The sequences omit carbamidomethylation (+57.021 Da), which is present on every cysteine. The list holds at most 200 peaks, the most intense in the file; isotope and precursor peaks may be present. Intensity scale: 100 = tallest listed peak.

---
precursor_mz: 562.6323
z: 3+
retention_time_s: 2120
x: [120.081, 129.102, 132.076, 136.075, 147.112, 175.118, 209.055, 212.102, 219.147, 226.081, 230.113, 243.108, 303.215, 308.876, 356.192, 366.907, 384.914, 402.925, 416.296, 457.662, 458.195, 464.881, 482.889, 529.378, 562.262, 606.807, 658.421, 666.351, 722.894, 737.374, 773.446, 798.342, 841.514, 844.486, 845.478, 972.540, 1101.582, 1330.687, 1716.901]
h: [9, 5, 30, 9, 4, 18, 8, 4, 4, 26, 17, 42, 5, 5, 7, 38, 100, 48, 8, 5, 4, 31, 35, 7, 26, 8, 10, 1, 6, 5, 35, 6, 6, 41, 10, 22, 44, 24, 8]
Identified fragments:
175.12	y1
303.22	y2
416.30	y3
529.38	y4
658.42	y5
773.45	y6
844.49	y7
972.54	y8
1101.58	y9
1330.69	y11
243.11	b2
356.19	b3
606.81	y10-NH3^2
226.08	b2-NH3
212.10	TQ-H2O internal
230.11	TQ internal
Peptide: NQITQEQADELIKR
P(correct): 0.99
Formula: C70H120N22O26; Theoretical neutral mass: 1684.8744 Da; Mass error: +0.4 ppm; Bonds covered: 11 of 13; Source protein: Phosphagen kinase C-terminal domain-containing protein (GSPATT00017123001, A0DI85); Species: Paramecium tetraurelia; Observed mass: 1684.875 Da; Order taken from the database: N1-Q2, T4-Q5

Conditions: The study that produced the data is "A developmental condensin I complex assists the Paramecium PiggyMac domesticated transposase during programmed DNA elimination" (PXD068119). The sample material stems from Paramecium tetraurelia. The proteins were cleaved with trypsin. Instrument for these spectra: timsTOF Pro 2.